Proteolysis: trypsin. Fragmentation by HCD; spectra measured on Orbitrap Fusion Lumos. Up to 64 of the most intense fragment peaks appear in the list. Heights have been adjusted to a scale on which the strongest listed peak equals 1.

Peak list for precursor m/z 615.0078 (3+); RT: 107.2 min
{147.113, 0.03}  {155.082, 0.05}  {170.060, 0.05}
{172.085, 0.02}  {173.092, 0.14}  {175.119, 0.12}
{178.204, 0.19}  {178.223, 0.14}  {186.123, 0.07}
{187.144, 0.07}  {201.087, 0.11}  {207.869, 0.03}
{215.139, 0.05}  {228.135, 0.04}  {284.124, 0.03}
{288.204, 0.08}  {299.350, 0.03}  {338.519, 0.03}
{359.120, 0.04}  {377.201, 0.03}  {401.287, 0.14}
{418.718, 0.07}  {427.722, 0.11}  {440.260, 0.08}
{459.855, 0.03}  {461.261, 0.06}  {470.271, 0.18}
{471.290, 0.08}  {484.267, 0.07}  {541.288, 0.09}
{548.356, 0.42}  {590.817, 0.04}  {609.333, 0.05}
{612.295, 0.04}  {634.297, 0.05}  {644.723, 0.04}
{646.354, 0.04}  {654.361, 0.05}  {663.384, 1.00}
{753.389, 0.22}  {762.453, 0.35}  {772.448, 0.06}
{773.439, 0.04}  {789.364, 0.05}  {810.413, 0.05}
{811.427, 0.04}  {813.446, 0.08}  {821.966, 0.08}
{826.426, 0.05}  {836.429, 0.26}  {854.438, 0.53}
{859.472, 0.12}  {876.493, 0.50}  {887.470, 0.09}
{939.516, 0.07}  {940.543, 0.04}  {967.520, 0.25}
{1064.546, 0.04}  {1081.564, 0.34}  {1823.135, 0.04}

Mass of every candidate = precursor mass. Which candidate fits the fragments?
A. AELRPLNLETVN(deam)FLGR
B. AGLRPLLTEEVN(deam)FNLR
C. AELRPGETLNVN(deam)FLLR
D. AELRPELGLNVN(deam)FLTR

The answer is C, AELRPGETLNVN(deam)FLLR.

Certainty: confident
Identified fragments: 175.119 is y(1), 288.204 is y(2), 401.287 is y(3), 548.356 is y(4), 663.384 is y(5), 762.453 is y(6), 876.493 is y(7), 821.966 is y(14)^2+, 201.087 is b(2), 470.271 is b(4), 753.389 is b(7), 377.201 is b(7)^2+, 854.438 is b(8), 427.722 is b(8)^2+, 967.520 is b(9), 484.267 is b(9)^2+, 1081.564 is b(10), 541.288 is b(10)^2+, 590.817 is b(11)^2+, 646.354 is y(5)-17, 859.472 is y(7)-17, 836.429 is b(8)-18, 418.718 is b(8)-18^2+, 1064.546 is b(10)-17, 173.092 is a(2), 609.333 is p-17^3+, 155.082 is int. PG, 187.144 is int. TL-28, 215.139 is int. TL, 228.135 is int. LN, 284.124 is int. PGE, 612.295 is int. PGETLN